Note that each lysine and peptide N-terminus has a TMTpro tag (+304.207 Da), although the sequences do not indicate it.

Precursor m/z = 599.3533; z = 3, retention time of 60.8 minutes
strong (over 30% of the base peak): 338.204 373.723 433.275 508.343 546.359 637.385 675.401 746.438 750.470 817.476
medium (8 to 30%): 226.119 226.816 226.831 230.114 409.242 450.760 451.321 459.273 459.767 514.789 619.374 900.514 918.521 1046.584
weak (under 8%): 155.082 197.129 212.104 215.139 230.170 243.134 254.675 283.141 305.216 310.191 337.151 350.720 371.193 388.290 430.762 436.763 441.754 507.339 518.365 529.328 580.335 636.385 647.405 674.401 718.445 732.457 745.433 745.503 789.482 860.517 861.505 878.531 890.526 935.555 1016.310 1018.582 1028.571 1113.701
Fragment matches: 451.321 -> y1 +K | 508.343 -> y2 +G | 254.675 -> y2 2+ | 637.385 -> y3 +E | 750.470 -> y4 +L | 878.531 -> y5 +Q | 433.275 -> b1 +Q | 546.359 -> b2 +L | 675.401 -> b3 +E | 746.438 -> b4 +A | 817.476 -> b5 +A | 918.521 -> b6 +T | 1046.584 -> b7 +Q | 619.374 -> y3-H2O | 310.191 -> y3-H2O 2+ | 732.457 -> y4-H2O | 860.517 -> y5-H2O | 861.505 -> y5-NH3 | 430.762 -> y5-H2O 2+ | 529.328 -> b2-NH3 | 900.514 -> b6-H2O | 1028.571 -> b7-H2O | 518.365 -> a2 | 647.405 -> a3 | 718.445 -> a4 | 789.482 -> a5 | 890.526 -> a6 | 1018.582 -> a7 | 212.104 -> TQ-H2O internal | 215.139 -> LE-CO internal | 230.114 -> TQ internal | 243.134 -> LE internal | 371.193 -> QLE internal | 305.216 -> intact tag
Proposed peptide: QLEAATQLEGK
Chance of being right: 99%
Competing matches: none in contention
Modified residues: only the fixed ones
Precursor error: +2.5 ppm
Intensity explained: 72%
Bonds covered: 10 of 10
Precursor neutral mass: 1795.038 Da

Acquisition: The proteins were cleaved with trypsin. Instrument of acquisition: Orbitrap Fusion Lumos.